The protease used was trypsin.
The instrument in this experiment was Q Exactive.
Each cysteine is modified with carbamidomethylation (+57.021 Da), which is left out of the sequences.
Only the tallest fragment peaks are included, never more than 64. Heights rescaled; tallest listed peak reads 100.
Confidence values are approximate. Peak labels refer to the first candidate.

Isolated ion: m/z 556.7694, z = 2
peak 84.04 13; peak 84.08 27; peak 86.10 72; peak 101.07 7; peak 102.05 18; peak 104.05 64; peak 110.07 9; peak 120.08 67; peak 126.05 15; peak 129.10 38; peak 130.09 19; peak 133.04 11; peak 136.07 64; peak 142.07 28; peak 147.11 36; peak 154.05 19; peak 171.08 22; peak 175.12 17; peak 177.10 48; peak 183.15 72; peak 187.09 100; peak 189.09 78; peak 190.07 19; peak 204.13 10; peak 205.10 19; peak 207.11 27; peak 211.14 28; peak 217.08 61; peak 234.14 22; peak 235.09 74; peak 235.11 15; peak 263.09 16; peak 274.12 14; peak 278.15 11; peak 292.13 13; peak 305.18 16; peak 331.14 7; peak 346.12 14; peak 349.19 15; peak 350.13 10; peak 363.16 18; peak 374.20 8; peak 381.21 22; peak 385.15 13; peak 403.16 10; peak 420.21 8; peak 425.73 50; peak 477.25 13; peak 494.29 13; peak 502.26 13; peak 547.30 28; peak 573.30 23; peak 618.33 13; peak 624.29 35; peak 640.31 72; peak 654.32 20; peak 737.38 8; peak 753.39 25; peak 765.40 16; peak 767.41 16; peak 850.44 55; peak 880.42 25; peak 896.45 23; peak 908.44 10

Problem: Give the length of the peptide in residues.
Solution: A total of 11 residues.

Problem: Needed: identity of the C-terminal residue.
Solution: K = lysine.

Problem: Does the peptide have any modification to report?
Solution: No modifications to list.

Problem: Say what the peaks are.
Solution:
147.11 → y1
204.13 → y2
305.18 → y3
420.21 → y4
624.29 → y6
737.38 → y7
908.44 → y9
205.10 → b2
129.10 → y1-H2O
130.09 → y1-NH3
177.10 → a2
84.08 → immonium K-NH3
86.10 → immonium L/I
120.08 → immonium F

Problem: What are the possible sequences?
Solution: GFGNIGFDTGK (confidence 90%)
Another precursor seems to contribute: MMPIYQAMK/2 at m/z 556.77, with b2 263.09, y2 278.15, y3 349.19, y4 477.25, y5 640.31, y6 753.39, y7 850.44